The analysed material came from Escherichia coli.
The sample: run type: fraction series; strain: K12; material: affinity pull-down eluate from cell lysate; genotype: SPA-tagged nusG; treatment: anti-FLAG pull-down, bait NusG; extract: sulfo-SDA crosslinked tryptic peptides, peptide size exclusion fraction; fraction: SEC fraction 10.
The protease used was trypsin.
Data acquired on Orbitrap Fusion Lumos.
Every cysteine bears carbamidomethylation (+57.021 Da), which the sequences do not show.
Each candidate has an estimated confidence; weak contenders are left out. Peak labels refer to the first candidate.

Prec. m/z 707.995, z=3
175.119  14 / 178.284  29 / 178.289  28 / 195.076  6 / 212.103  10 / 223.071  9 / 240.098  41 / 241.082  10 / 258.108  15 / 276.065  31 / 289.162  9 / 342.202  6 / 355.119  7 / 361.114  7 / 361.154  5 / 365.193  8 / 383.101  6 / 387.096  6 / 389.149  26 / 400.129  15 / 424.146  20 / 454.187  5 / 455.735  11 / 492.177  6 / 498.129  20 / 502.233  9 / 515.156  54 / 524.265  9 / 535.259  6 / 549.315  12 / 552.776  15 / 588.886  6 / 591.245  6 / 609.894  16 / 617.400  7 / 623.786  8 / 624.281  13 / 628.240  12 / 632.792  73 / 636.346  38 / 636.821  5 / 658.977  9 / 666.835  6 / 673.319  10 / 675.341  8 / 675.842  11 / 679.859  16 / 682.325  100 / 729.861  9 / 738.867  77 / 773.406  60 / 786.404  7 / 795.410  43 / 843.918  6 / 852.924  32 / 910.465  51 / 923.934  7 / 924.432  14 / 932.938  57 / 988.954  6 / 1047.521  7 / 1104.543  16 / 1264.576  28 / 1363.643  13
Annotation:
175.12,y_1
240.10,b_2-H2O
241.08,b_2-NH3
258.11,b_2
276.07,int CD
289.16,y_2
342.20,int DLL
355.12,int CGH
389.15,int CDL
400.13,b_3-H2O
454.19,int VCGH
455.74,y_7^2
492.18,int CGHH
502.23,int CDLL
515.16,b_4-H2O
524.27,y_8^2
549.32,y_4
552.78,y_9^2
623.79,y_10-H2O^2
624.28,y_10-NH3^2
628.24,b_5-H2O
632.79,y_10^2
636.35,y_5
673.32,y_11-H2O^2
682.33,y_11^2
729.86,y_12-H2O^2
738.87,y_12^2
773.41,y_6
786.40,y_13-H2O^2
795.41,y_13^2
843.92,y_14-H2O^2
852.92,y_14^2
910.47,y_7
923.93,y_15-H2O^2
924.43,y_15-NH3^2
932.94,y_15^2
1047.52,y_8
1104.54,y_9
1264.58,y_10
1363.64,y_11
First choice: EQCDLLVCGHHHSFINR (confident)
PTMs: only the fixed ones; Chemical formula: C89H136N30O27S2; Theoretical neutral mass: 2120.9633 Da; Matched intensity: 79%; From protein: Universal stress protein D (uspD, P67090); Observed mass: 2120.963 Da